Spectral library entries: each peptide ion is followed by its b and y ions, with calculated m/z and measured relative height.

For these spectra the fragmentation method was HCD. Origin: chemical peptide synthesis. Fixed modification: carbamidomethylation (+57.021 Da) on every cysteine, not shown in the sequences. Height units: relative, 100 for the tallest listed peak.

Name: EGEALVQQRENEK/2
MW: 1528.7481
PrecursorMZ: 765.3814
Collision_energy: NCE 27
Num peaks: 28
147.113 19 y1
187.071 4 b2
276.155 11 y2
316.114 23 b3
387.151 27 b4
390.198 20 y3
500.235 41 b5
515.767 12 y8(2+)
519.241 6 y4
572.309 22 y9(2+)
599.304 27 b6
607.828 64 y10(2+)
627.807 4 b11(2+)
672.349 15 y11(2+)
675.342 22 y5
692.329 19 b12(2+)
700.860 56 y12(2+)
727.362 5 b7
803.401 36 y6
855.421 5 b8
931.459 100 y7
1011.522 9 b9
1030.528 90 y8
1140.564 21 b10
1143.612 31 y9
1214.649 10 y10
1254.607 14 b11
1383.650 25 b12

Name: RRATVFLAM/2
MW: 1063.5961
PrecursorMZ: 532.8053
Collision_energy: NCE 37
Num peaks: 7
150.058 96 y1
221.095 45 y2
366.219 100 b6(2+)
422.761 68 b7(2+)
458.280 26 b8(2+)
731.431 41 b6
908.502 21 y8

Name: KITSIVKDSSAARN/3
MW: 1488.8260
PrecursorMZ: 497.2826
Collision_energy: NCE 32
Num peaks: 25
133.061 10 y1
216.122 1 y4(2+)
242.186 6 b2
289.162 2 y2
343.234 2 b3
360.199 8 y3
424.715 28 y8(2+)
430.266 3 b4
431.236 15 y4
443.274 7 b8(2+)
474.249 15 y9(2+)
486.790 1 b9(2+)
518.268 25 y5
530.791 8 y10(2+)
543.350 11 b5
574.307 25 y11(2+)
605.300 54 y6
624.831 100 y12(2+)
642.419 10 b6
681.373 43 y13(2+)
720.327 87 y7
848.422 40 y8
947.490 18 y9
1060.575 2 y10
1147.607 2 y11

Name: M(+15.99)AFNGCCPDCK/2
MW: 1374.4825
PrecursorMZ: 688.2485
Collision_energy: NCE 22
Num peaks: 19
147.113 22 y1
219.080 84 b2
307.143 52 y2
366.148 68 b3
422.170 6 y3
480.191 31 b4
519.223 90 y4
537.213 11 b5
579.212 33 y9(2+)
679.254 87 y5
697.243 11 b6
839.284 18 y6
857.274 29 b7
896.306 71 y7
1010.349 100 y8
1069.354 21 b9
1157.417 77 y9
1228.454 4 y10
1229.384 10 b10

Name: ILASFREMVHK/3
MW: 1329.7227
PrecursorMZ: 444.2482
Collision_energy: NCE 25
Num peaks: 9
147.113 18 y1
227.175 11 b2
284.172 4 y2
298.213 1 b3
473.750 1 y7(2+)
514.281 1 y4
517.266 5 y8(2+)
552.785 100 y9(2+)
609.327 54 y10(2+)